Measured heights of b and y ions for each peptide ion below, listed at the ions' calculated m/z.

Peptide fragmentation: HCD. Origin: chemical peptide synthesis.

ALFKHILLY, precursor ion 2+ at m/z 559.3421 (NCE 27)
182.081 <416> "y1" | 185.128 <330> "b2" | 295.165 <852> "y2" | 299.179 <22> "b5++" |
332.197 <45> "b3" | 355.721 <210> "b6++" | 393.747 <4> "y6++" | 408.249 <46> "y3" |
412.263 <884> "b7++" | 460.292 <40> "b4" | 467.281 <295> "y7++" | 468.805 <882> "b8++" |
521.333 <13> "y4" | 523.823 <129> "y8++" | 597.351 <204> "b5" | 658.392 <60> "y5" |
710.435 <614> "b6" | 786.487 <98> "y6" | 823.519 <999> "b7" | 933.556 <235> "y7" |
936.603 <192> "b8" | 1046.640 <7> "y8"

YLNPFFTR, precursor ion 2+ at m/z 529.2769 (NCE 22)
175.119 <11> "y1" | 276.167 <29> "y2" | 277.155 <714> "b2" | 285.655 <7> "y4++" |
334.182 <86> "y5++" | 391.198 <999> "b3" | 391.203 <999> "y6++" | 423.235 <38> "y3" |
447.745 <27> "y7++" | 488.250 <6> "b4" | 570.303 <40> "y4" | 635.319 <6> "b5" |
667.356 <856> "y5" | 781.399 <768> "y6" | 883.435 <1> "b7" | 894.483 <48> "y7"

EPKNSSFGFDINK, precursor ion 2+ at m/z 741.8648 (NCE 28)
147.113 <283> "y1" | 227.103 <49> "b2" | 261.156 <719> "y2" | 374.240 <373> "y3" |
489.267 <229> "y4" | 556.273 <67> "b5" | 611.791 <42> "b11++" | 628.817 <742> "y11++" |
636.335 <92> "y5" | 677.344 <999> "y12++" | 693.357 <408> "y6" | 840.425 <311> "y7" |
927.457 <356> "y8" | 1014.489 <434> "y9" | 1109.490 <84> "b10" | 1128.532 <575> "y10" |
1222.574 <42> "b11" | 1256.627 <105> "y11" | 1336.617 <79> "b12"

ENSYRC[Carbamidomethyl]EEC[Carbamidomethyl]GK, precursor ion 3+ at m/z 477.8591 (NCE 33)
147.113 <347> "y1" | 204.134 <295> "y2" | 364.165 <365> "y3" | 469.695 <689> "y7++" |
493.208 <170> "y4" | 551.226 <514> "y8++" | 594.742 <999> "y9++" | 622.250 <130> "y5" |
651.764 <284> "y10++" | 782.281 <107> "y6"

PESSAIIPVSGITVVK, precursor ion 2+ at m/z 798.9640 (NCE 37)
147.113 <285> "y1" | 227.103 <989> "b2" | 246.181 <237> "y2" | 314.135 <774> "b3" |
345.250 <100> "y3" | 401.167 <166> "b4" | 446.297 <337> "y4" | 472.204 <757> "b5" |
559.381 <68> "y5" | 585.288 <492> "b6" | 616.403 <135> "y6" | 698.372 <106> "b7" |
703.435 <221> "y7" | 899.556 <999> "y9" | 1012.640 <266> "y10" | 1125.724 <67> "y11"